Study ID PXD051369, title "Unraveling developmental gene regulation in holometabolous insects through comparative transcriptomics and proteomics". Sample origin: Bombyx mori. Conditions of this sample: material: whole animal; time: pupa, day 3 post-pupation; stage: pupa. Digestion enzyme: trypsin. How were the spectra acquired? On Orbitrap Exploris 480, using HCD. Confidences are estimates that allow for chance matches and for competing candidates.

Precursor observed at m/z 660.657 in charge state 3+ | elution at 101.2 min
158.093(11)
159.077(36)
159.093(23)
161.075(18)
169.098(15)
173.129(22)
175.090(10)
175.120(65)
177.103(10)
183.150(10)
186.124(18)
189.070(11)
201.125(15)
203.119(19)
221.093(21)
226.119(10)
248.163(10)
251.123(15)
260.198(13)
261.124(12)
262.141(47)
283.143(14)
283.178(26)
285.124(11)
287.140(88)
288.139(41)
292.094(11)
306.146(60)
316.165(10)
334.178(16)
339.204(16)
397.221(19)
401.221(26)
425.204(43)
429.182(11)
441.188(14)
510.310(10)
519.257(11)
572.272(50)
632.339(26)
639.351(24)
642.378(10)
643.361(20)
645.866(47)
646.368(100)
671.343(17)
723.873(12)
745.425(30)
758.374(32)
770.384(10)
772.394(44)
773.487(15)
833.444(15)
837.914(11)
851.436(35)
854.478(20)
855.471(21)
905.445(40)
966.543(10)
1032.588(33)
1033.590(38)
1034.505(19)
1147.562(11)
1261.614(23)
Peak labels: 262.141 (y2); 425.204 (y3); 572.272 (y4); 671.343 (y5); 758.374 (y6); 905.445 (y7); 1147.562 (y9); 1261.614 (y10); 723.873 (y11++); 772.394 (y12++); 837.914 (y13++); 159.077 (b2); 306.146 (b3); 288.139 (b3-H2O); 316.165 (int. FSV-H2O); 334.178 (int. FSV); 397.221 (int. PK(cam)N); 639.351 (int. PK(cam)NLE)
ID: TGFMPK(cam)NLEFSVFYDK
Confidence: 90%
Alternative assignments: n/a
PTMs: carbamidomethylation on K6; Elemental formula: C93H134N20O26S; Share of listed intensity explained: 35%; Cleavages seen: 12 of 15; Neutral mass: 1978.949 Da